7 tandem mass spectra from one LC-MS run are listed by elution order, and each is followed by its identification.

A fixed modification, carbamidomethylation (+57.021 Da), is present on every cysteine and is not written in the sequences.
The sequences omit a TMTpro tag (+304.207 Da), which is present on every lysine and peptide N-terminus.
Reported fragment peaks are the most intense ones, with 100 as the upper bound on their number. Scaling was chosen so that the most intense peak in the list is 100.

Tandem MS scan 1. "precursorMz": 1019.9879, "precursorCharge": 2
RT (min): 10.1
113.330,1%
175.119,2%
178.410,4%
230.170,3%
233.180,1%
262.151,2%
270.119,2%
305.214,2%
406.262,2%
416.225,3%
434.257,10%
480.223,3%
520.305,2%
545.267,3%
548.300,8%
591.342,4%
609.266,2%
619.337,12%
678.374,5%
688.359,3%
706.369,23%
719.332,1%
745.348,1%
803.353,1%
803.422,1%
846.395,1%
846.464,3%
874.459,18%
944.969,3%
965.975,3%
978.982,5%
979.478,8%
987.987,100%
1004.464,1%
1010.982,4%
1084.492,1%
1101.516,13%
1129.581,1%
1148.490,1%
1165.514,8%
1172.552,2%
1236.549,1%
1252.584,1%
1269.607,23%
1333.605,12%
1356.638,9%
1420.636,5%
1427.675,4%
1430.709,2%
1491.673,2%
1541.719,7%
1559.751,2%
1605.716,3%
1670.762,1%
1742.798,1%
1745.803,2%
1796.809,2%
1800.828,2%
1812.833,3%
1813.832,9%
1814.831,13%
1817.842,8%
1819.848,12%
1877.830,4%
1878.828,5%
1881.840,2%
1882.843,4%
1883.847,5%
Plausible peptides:
* ENASPAPGTTAEEAM(+15.99)SR - 99%
PTMs: oxidation on M15
Theoretical neutral mass: 2037.9598 Da
Cleavages seen: 11 of 16
Source protein: Large proline-rich protein BAG6 (BAG6, P46379)
Peak assignments:
y(1)	175.119
y(2)	262.151
tag ion	305.214
a(1)	406.262
y(4)-CH4SO	416.225
b(1)	434.257
y(4)	480.223
a(2)	520.305
y(5)-CH4SO	545.267
b(2)	548.300
a(3)	591.342
y(5)	609.266
b(3)	619.337
a(4)	678.374
b(4)-H2O	688.359
b(4)	706.369
y(7)-CH4SO	745.348
b(5)	803.422
y(8)-CH4SO	846.395
a(6)	846.464
b(6)	874.459
precursor-CH4SO++	987.987
y(10)-CH4SO	1004.464
precursor-H2O++	1010.982
y(11)-CH4SO	1101.516
b(9)	1129.581
y(11)-NH3	1148.490
y(11)	1165.514
y(12)-CH4SO	1172.552
y(12)	1236.549
y(13)-CH4SO	1269.607
y(13)	1333.605
y(14)-CH4SO	1356.638
y(14)	1420.636
y(15)-CH4SO	1427.675
b(12)	1430.709
y(15)	1491.673
y(16)-CH4SO	1541.719
b(13)	1559.751
y(16)	1605.716

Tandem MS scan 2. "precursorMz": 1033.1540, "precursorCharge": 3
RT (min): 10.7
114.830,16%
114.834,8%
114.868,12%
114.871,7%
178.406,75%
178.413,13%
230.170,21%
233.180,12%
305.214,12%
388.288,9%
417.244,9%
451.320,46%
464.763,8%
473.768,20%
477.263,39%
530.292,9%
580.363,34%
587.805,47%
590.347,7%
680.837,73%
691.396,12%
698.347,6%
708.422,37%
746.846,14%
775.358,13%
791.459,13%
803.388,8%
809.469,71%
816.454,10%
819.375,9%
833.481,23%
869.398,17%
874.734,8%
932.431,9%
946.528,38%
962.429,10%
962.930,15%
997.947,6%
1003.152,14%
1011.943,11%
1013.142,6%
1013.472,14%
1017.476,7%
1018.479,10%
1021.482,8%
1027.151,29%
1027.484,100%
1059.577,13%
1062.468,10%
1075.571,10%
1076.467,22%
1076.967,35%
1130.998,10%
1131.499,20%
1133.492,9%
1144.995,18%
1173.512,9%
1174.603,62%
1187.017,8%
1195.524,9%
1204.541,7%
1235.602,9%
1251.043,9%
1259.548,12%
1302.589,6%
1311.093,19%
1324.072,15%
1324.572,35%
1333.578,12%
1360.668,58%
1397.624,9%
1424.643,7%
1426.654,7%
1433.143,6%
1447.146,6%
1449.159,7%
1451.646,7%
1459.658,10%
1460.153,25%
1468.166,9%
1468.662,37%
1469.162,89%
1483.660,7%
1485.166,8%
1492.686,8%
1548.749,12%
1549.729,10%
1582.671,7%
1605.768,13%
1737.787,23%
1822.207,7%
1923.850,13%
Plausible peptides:
* GDLSRPEDADTSGPCCEHTQEK - 99%
PTMs: only the fixed ones
Theoretical neutral mass: 3096.4374 Da
Cleavages seen: 15 of 21
Source protein: Tether containing UBX domain for GLUT4 (ASPSCR1, Q9BZE9)
Peak assignments:
tag ion	305.214
b(5)++	417.244
y(1)	451.320
y(5)-H2O++	464.763
y(5)++	473.768
b(2)	477.263
b(7)++	530.292
y(2)	580.363
b(8)++	587.805
b(3)	590.347
b(10)++	680.837
y(3)-NH3	691.396
y(3)	708.422
y(9)++	746.846
y(10)++	775.358
y(4)-H2O	791.459
b(13)++	803.388
y(4)	809.469
b(5)-NH3	816.454
b(5)	833.481
y(12)++	869.398
y(5)	946.528
y(14)++	962.429
y(14)++ iso1	962.930
b(16)++	1011.943
precursor-H2O+++	1027.151
precursor-NH3+++	1027.484
b(7)	1059.577
y(6)	1075.571
b(17)++	1076.467
b(17)++ iso1	1076.967
b(18)++	1144.995
b(8)	1174.603
b(19)-NH3++	1187.017
b(19)++	1195.524
y(7)	1235.602
b(20)-NH3++	1251.043
b(20)++	1259.548
y(20)-NH3++	1302.589
y(20)++	1311.093
b(21)++	1324.072
b(21)++ iso1	1324.572
b(10)	1360.668
y(9)	1492.686
b(12)	1548.749
b(13)	1605.768
y(12)	1737.787
y(14)	1923.850

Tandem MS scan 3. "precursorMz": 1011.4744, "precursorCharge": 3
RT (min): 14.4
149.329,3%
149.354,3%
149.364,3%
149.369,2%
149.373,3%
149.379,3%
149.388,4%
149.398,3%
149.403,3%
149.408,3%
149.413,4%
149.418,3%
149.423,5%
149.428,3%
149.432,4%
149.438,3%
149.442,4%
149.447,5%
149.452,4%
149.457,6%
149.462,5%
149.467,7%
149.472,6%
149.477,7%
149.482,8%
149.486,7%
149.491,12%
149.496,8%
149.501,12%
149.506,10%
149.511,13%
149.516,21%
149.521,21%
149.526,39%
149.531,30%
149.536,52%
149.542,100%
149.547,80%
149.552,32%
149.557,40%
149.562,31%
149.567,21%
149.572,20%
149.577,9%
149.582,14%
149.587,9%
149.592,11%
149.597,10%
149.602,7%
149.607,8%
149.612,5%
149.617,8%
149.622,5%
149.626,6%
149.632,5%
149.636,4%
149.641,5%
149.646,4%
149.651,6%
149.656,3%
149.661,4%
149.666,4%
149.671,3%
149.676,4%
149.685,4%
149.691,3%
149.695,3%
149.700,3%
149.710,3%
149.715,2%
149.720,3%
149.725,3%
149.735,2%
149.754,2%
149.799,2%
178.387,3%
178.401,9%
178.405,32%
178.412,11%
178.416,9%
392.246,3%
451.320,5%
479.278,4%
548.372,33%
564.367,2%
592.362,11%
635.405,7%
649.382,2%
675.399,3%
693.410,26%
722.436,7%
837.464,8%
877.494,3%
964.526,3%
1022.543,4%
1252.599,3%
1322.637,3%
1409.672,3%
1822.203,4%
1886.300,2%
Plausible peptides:
* SSLTPSSQDDSNQEDDGQDSSPK - 90%
PTMs: only the fixed ones
Theoretical neutral mass: 3031.3987 Da
Cleavages seen: 15 of 22
Source protein: Ribosomal protein S6 kinase delta-1 (RPS6KC1, Q96S38)
Peak assignments:
b(1)	392.246
y(1)	451.320
b(2)	479.278
y(2)	548.372
a(3)	564.367
b(3)	592.362
y(3)	635.405
b(4)-H2O	675.399
b(4)	693.410
y(4)	722.436
y(5)	837.464
b(6)	877.494
b(7)	964.526
y(7)	1022.543
y(9)	1252.599
b(10)	1322.637
b(11)	1409.672

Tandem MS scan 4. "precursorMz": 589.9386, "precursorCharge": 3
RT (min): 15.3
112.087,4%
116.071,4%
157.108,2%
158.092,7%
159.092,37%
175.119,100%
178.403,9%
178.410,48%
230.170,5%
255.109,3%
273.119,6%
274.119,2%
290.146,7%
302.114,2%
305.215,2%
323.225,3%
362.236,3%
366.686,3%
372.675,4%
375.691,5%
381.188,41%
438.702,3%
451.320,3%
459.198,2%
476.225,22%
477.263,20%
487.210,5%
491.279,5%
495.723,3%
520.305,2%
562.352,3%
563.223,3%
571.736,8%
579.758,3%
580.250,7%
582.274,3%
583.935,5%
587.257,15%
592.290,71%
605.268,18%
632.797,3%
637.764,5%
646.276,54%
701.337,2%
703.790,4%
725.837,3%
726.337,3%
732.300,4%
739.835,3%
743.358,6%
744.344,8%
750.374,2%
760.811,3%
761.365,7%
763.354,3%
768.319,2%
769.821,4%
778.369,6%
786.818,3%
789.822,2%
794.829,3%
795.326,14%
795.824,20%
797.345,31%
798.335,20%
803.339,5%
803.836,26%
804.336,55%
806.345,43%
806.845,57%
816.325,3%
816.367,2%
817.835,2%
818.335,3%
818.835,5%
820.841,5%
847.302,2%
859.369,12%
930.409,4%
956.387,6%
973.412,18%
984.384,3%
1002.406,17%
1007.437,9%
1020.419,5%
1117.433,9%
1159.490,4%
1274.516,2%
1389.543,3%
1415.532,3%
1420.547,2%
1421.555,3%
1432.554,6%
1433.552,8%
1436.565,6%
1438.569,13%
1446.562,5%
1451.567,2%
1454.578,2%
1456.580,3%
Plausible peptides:
* GDDWNDREWDR - 99%
PTMs: only the fixed ones
Theoretical neutral mass: 1766.7933 Da
Cleavages seen: 10 of 10
Source protein: Serrate RNA effector molecule homolog (SRRT, Q9BXP5)
Peak assignments:
imm R-NH3	112.087
y(1)-H2O	157.108
y(1)-NH3	158.092
imm W	159.092
y(1)	175.119
y(2)-NH3	273.119
internal DW-CO	274.119
y(2)	290.146
internal DW	302.114
tag ion	305.215
b(1)	362.236
y(5)-NH3++	372.675
y(5)++	381.188
y(6)++	438.702
y(3)-NH3	459.198
y(3)	476.225
b(2)	477.263
y(7)-NH3++	487.210
y(7)++	495.723
y(8)-H2O++	579.758
y(8)-NH3++	580.250
b(7)++	582.274
precursor-H2O+++	583.935
y(4)-H2O	587.257
b(3)	592.290
y(4)	605.268
y(9)-NH3++	637.764
y(9)++	646.276
y(10)++	703.790
b(9)++	739.835
y(5)-H2O	743.358
y(5)-NH3	744.344
a(4)	750.374
y(5)	761.365
b(4)	778.369
b(10)++	797.345
y(6)-NH3	859.369
y(7)-NH3	973.412
b(6)	1007.437
y(8)-NH3	1159.490
y(9)-NH3	1274.516
y(10)-NH3	1389.543

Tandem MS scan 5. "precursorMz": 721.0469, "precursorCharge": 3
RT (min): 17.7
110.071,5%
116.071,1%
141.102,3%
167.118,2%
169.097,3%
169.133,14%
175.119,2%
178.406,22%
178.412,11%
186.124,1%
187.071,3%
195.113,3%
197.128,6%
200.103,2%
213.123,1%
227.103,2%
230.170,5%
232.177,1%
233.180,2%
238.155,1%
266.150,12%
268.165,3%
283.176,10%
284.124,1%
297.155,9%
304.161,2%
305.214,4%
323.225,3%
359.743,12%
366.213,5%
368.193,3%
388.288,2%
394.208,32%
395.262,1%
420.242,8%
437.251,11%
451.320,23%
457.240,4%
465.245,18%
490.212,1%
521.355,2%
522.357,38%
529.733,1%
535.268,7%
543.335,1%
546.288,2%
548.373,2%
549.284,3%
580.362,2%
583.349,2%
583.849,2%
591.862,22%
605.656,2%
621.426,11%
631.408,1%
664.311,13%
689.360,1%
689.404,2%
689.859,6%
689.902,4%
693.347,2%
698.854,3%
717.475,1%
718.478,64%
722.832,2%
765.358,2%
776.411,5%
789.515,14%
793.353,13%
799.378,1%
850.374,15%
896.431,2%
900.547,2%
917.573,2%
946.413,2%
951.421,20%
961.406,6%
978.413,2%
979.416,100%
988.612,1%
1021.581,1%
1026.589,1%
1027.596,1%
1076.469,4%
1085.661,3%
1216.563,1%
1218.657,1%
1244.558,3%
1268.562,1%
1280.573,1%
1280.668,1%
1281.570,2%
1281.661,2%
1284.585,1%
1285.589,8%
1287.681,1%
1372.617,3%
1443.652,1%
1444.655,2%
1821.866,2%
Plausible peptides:
* DEDEGEPPAQAPVAK - 99%
PTMs: only the fixed ones
Theoretical neutral mass: 2160.1196 Da
Cleavages seen: 14 of 14
Source protein: Isoform 2 of Coiled-coil and C2 domain-containing protein 1B (CC2D1B, Q5T0F9-2)
Peak assignments:
internal PA-CO	141.102
internal PP-CO	167.118
internal PA	169.097
internal PV-CO	169.133
internal EG	187.071
internal PP	195.113
internal PV	197.128
internal AQ	200.103
internal EP	227.103
internal PPA	266.150
internal APV	268.165
internal GEP	284.124
internal PAQ	297.155
tag ion	305.214
y(4)++	359.743
internal PAQA	368.193
internal PPAQ	394.208
y(5)++	395.262
b(1)	420.242
y(1)	451.320
internal PPAQA	465.245
y(2)	522.357
y(8)++	543.335
b(2)	549.284
y(9)-NH3++	583.349
y(9)-NH3++ iso1	583.849
y(9)++	591.862
y(3)	621.426
b(3)	664.311
y(4)	718.478
a(4)	765.358
y(5)	789.515
b(4)	793.353
b(5)	850.374
y(6)-NH3	900.547
y(6)	917.573
a(6)	951.421
b(6)-H2O	961.406
b(6)	979.416
y(7)	988.612
b(7)	1076.469
y(8)	1085.661
a(9)	1216.563
b(9)	1244.558
b(10)	1372.617
b(11)	1443.652
b(11) iso1	1444.655

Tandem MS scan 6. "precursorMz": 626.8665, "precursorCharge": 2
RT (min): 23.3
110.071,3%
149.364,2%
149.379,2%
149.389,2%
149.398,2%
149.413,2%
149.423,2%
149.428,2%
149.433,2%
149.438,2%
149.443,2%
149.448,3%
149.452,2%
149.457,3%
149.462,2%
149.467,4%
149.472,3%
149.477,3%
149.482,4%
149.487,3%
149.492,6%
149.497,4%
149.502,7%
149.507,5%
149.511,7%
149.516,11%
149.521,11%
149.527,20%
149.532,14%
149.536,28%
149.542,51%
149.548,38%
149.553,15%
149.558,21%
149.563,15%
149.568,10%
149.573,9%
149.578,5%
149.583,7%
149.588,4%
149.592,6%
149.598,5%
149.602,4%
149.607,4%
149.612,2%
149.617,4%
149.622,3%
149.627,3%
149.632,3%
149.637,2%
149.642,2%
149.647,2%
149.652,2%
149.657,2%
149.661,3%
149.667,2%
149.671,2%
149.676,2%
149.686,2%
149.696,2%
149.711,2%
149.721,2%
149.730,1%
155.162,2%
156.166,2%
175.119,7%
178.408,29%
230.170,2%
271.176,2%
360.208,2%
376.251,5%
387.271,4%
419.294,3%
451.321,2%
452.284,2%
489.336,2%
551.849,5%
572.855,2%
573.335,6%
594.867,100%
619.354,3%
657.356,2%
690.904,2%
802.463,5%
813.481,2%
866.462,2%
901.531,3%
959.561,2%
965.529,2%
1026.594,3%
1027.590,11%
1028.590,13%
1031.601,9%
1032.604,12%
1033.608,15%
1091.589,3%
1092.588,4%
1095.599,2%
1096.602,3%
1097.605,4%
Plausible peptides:
* ALTM(+15.99)EVIR - 90%
PTMs: oxidation on M4
Theoretical neutral mass: 1251.7181 Da
Cleavages seen: 5 of 7
Source protein: NF-kappa-B inhibitor alpha (NFKBIA, P25963)
Peak assignments:
y(1)	175.119
y(2)-NH3	271.176
b(1)	376.251
y(3)	387.271
b(2)	489.336
precursor-CH4SO++	594.867
b(5)-CH4SO	802.463
y(7)-CH4SO	813.481
b(5)	866.462
b(6)-CH4SO	901.531
b(6)	965.529

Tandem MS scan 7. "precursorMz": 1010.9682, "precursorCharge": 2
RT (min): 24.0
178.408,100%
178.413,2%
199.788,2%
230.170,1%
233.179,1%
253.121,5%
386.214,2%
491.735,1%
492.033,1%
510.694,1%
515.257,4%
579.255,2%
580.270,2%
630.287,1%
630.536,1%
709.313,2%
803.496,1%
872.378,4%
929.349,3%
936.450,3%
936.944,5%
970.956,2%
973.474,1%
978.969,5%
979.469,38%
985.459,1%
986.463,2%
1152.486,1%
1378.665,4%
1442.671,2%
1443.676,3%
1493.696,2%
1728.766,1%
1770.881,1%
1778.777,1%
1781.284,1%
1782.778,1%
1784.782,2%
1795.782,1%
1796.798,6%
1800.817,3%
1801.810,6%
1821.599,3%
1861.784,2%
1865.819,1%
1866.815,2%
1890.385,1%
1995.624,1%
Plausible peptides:
* CDEYITQLDEM(+15.99)QR - 90%
PTMs: oxidation on M11
Theoretical neutral mass: 2019.9202 Da
Cleavages seen: 5 of 12
Source protein: Protein bicaudal D homolog 2 (BICD2, Q8TD16)
Peak assignments:
y(3)-CH4SO	386.214
y(4)-CH4SO	515.257
y(4)	579.255
b(2)	580.270
y(5)-CH4SO	630.287
b(3)	709.313
b(4)	872.378
precursor-CH4SO++	978.969
b(5)	985.459
b(9)	1442.671
b(9) iso1	1443.676

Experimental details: Material from Homo sapiens was analysed. Digestion was done with trypsin. Measured on Orbitrap Fusion Lumos (HCD).